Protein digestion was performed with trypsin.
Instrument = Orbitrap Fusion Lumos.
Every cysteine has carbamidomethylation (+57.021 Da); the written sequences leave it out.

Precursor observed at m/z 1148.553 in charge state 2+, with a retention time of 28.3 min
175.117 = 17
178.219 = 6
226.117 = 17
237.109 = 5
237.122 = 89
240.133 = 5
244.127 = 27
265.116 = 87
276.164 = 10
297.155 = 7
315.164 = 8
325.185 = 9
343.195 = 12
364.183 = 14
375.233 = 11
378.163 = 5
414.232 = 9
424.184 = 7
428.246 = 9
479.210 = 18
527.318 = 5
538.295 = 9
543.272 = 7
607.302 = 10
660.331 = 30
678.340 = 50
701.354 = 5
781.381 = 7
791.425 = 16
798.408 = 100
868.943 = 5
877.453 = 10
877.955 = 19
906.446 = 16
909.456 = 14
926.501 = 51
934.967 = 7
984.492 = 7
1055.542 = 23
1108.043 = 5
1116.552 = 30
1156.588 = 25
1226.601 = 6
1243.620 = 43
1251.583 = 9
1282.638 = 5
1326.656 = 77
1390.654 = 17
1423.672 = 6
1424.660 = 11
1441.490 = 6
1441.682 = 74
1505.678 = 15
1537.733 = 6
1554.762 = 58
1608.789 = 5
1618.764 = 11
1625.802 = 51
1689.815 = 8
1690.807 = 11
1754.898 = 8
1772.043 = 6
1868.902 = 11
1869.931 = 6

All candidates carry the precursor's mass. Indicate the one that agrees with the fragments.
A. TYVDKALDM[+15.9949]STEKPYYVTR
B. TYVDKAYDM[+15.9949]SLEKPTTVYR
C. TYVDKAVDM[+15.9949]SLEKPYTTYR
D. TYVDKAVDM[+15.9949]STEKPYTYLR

A (TYVDKALDM[+15.9949]STEKPYYVTR).

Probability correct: 99%
Interpreted peaks: 175.117 y1 | 237.122 a2 | 244.127 internal-DK | 265.116 b2 | 276.164 y2 | 315.164 internal-DKA | 343.195 internal-VDK | 364.183 b3 | 375.233 y3 | 378.163 internal-YVD | 414.232 internal-VDKA | 424.184 internal-PYY | 428.246 internal-DKAL | 479.210 b4 | 538.295 y4 | 607.302 b5 | 660.331 b6-H2O | 678.340 b6 | 701.354 y5 | 781.381 y6-NH3 | 791.425 b7 | 798.408 y6 | 877.453 y15-CH4SO++ | 877.955 y15-CH4SO++ isotope | 906.446 b8 | 909.456 y15++ | 926.501 y7 | 1055.542 y8 | 1116.552 p-CH4SO++ | 1156.588 y9 | 1226.601 y10-NH3 | 1243.620 y10 | 1326.656 y11-CH4SO | 1390.654 y11 | 1441.682 y12-CH4SO | 1505.678 y12 | 1554.762 y13-CH4SO | 1618.764 y13 | 1625.802 y14-CH4SO | 1689.815 y14 | 1690.807 y14 isotope